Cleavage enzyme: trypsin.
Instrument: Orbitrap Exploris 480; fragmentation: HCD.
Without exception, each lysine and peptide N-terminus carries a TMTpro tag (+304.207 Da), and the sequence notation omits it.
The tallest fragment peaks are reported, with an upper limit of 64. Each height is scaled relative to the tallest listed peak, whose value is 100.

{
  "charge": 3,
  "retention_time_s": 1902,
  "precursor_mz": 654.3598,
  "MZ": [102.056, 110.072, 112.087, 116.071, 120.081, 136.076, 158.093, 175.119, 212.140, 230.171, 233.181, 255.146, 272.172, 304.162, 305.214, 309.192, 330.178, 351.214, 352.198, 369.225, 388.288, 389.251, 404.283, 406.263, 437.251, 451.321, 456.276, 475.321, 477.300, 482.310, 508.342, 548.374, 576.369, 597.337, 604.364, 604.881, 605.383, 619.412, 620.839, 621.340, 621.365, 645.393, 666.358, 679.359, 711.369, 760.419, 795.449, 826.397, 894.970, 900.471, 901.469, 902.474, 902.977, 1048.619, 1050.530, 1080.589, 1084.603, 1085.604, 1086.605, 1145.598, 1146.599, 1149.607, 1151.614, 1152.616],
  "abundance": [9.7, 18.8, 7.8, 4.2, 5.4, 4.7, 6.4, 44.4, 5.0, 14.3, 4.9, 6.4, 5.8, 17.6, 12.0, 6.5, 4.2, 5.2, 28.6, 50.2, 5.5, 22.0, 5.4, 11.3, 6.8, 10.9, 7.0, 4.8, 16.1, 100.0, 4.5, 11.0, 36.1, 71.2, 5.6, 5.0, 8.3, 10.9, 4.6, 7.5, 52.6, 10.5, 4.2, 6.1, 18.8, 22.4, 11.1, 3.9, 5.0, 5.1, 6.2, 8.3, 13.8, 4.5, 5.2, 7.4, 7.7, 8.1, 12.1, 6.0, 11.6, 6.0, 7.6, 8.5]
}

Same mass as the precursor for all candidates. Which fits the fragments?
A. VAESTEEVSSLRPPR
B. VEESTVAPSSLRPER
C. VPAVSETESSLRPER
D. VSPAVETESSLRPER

A
How many b and y ions match? 10 for A, 3 for B, 3 for C and 3 for D.

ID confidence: 99%
Fragment annotation: 369.225 [y(3)], 175.119 [y(1)], 576.369 [a(3)], 352.198 [y(3)-NH3], 305.214 [whole tag], 795.449 [y(7)-NH3], 102.056 [immonium E], 1152.616 [y(10)-H2O 13C], 112.087 [immonium R-NH3], 1151.614 [y(10)-H2O], 456.276 [y(8)^2+], 255.146 [y(2)-NH3], 158.093 [y(1)-NH3], 679.359 [y(12)^2+], 1149.607 [b(8)], 272.172 [y(2)], 604.364 [b(3)], 404.283 [b(1)], 351.214 [y(3)-H2O], 1050.530 [b(7)], 475.321 [b(2)]